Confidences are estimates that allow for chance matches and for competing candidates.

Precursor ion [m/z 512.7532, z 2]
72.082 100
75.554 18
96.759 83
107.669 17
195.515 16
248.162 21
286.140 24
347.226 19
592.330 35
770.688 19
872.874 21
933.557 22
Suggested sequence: ADVM[Oxidation]SASVTK [90%]
Explained intensity: 50%; Measured neutral mass: 1023.492 Da; Stretches of unproven order: A1-V3, S5-S7, T9-K10
Marked peaks:
72.082 100 imm(V)
75.554 18 unknown
96.759 83 unknown
107.669 17 unknown
195.515 16 unknown
248.162 21 y2
286.140 24 b3
347.226 19 y3
592.330 35 y6
770.688 19 unknown
872.874 21 unknown
933.557 22 unknown

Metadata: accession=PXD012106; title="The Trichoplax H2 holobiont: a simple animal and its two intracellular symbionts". The sample under study is from Trichoplax sp. H2. Recorded for this sample: material: whole animals. Enzyme used for proteolysis: trypsin. The mass spectrometer used was Q Exactive, with HCD as the fragmentation method.